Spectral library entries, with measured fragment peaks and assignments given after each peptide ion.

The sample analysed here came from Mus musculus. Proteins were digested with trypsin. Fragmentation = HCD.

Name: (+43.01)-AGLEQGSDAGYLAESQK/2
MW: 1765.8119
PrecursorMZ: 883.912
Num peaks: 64
101.071 4 imm(Q)
102.055 7 imm(E)
115.051 6 b1
129.066 6 int AG
129.102 13 y1-18
143.118 16 int GL-28
147.077 3
147.113 14 y1
171.113 21 int GL
172.072 29 b2
216.098 6 int SQ
225.818 6
240.098 21 int EQ-18
242.096 3
242.150 9
243.134 12 int LE
257.161 60 a3
258.109 15 int EQ
258.145 11 y2-17
275.171 7 y2
285.156 70 b3
297.119 7
300.155 22 int GLE
309.218 3
317.182 4
362.203 47 y3
370.135 4
371.120 7
371.192 13 int LEQ
388.146 8 int QGSD
414.198 24 b4
428.215 4 int GLEQ
456.210 3
473.236 9 y4-18
481.168 3
491.246 39 y4
499.178 13
499.249 3
551.210 3
556.273 3
562.283 58 y5
570.213 3
599.278 11 b6
662.242 3
668.312 9
669.283 3 b7-17
675.368 48 y6
758.330 4
819.423 3
838.429 21 y7
846.360 4
895.452 53 y8
966.489 42 y9
1081.516 28 y10
1168.549 29 y11
1207.555 10 y12-18
1225.569 100 y12
1335.617 7 y13-18
1336.605 34 y13-17
1353.634 19 y13
1423.669 10
1447.636 9
1464.666 7 y14-18
1482.668 13 y14
Estimated probability: 85%

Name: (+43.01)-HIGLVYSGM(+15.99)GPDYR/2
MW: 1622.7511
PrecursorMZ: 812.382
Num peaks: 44
100.457 5
110.072 19 imm(H)
113.406 3
129.103 4
153.077 6 a1
175.119 6 y1
181.072 24 b1
185.165 4
211.181 20
223.155 16
237.160 7
251.151 12
254.186 100
276.135 4
294.156 5 b2
305.660 7
314.218 23
326.116 13
334.150 15
336.201 5
338.181 22 y2
341.681 5
346.221 4
347.207 6
351.177 11 b3
361.217 4
368.138 13
447.235 5
464.263 6 b4
561.286 53
632.373 4
703.410 6
898.371 6 y8
902.505 17
973.541 15
997.438 6 y9-64
1061.435 6 y9
1096.499 14 y10-64
1101.601 6
1160.501 6 y10
1184.645 5
1266.613 20 y12-64
1330.608 13 y12
1379.701 5 y13-64
Estimated probability: 90%

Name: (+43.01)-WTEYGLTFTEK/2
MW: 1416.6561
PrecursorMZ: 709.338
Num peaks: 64
102.056 5 imm(E)
120.081 7 imm(F)
129.103 12 y1-18
130.066 59
130.087 7 y1-17
132.081 11
133.087 9
136.076 12 imm(Y)
147.113 15 y1
154.123 12
159.092 82 imm(W)
169.077 9
170.061 11
171.150 15
185.072 11
187.087 100
196.073 14
202.098 27 a1
213.087 8
214.083 6
221.129 6 int TF-28
230.093 37 b1
240.135 5
249.124 7 int TF
253.098 6
258.146 11 y2-18
260.140 5
270.125 6
271.109 5
272.161 7 int GLT
276.156 12 y2
287.100 6
288.135 7
296.104 6
307.239 29
313.131 34 b2-18
324.266 6
331.141 17 b2
377.205 33 y3
399.168 12
417.214 6
442.174 21 b3-18
460.184 8 b3
494.361 6
506.262 5 y4-18
524.274 33 y4
546.258 5
607.310 6 y5-18
625.322 44 y5
670.316 5
738.407 14 y6
777.418 6 y7-18
794.374 5
795.429 70 y7
919.502 5
940.483 6 y8-18
958.492 55 y8
1018.570 6
1069.527 10 y9-18
1087.535 28 y9
1170.574 5 y10-18
1188.583 40 y10
1198.565 5
1227.596 6
Estimated probability: 90%

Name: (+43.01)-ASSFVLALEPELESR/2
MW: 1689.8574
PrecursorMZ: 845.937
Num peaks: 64
104.053 2
115.051 7 b1
120.081 9 imm(F)
136.076 5
171.149 3
175.119 5 y1
184.072 5 b2-18
185.129 2 int LA
202.083 5 b2
210.088 2
213.160 2 int VL
219.149 2 int FV-28
227.103 2 int EP
235.108 3 int SF
247.144 3 int FV
253.093 28
262.151 16 y2
271.104 58 b3-18
284.197 2 int VLA
289.115 20 b3
304.130 4 int SSF-18
322.140 2 int SSF
334.177 3 int SFV
336.118 2
340.187 2 int LEP
360.228 2 int FVL
390.178 7
391.195 4 y3
400.162 2
408.189 6 a4
418.173 83 b4-18
421.210 3 y7-18^2
436.183 57 b4
469.230 4 int LEPE
474.235 2
492.246 3
504.279 12 y4
507.259 2 a5
517.242 2 b5-18
518.298 2
534.292 4
535.252 67 b5
587.320 2
605.331 8
621.310 2
633.320 2 y5
648.336 27 b6
676.369 3
701.364 2 b7-18
712.363 2 y6-18
713.348 7 y6-17
719.373 14 b7
730.374 100 y6
841.408 9 y7-18
859.417 61 y7
972.501 71 y8
1025.527 2 y9-18
1038.491 3
1039.499 4
1043.538 85 y9
1138.608 2 y10-18
1156.622 81 y10
1255.692 31 y11
1402.760 4 y12
Estimated probability: 90%

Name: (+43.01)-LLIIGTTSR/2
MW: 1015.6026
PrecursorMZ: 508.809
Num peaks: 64
110.072 14
115.087 4
120.081 99
129.102 48 a1
133.086 41
138.091 4
141.102 11
147.113 4
154.123 38
157.097 64 b1
157.133 4
163.087 4
165.103 16
169.097 10
170.118 4
171.149 38
172.133 4
175.119 15 y1
177.112 10
183.113 4
185.092 9
187.144 5
199.181 18 int LI-28
209.104 6
219.149 5
225.925 7
227.176 15 int LI
242.186 10 a2
247.144 4
267.149 31
270.181 91 b2
284.161 13
285.135 6
295.144 15
307.238 20
316.167 4
321.179 45
321.218 9
323.234 5
324.264 5
335.195 33
349.211 16
352.259 10
355.209 16
383.266 14 b3
409.221 12
432.204 4
464.247 10 y4
491.312 4
502.277 4
503.257 4 y5-18
521.268 84 y5
572.300 5
600.295 5
616.341 4 y6-18
634.352 100 y6
649.346 17
671.331 10
720.384 15
747.436 43 y7
817.436 39
852.559 4
860.524 15 y8
861.511 4
Estimated probability: 90%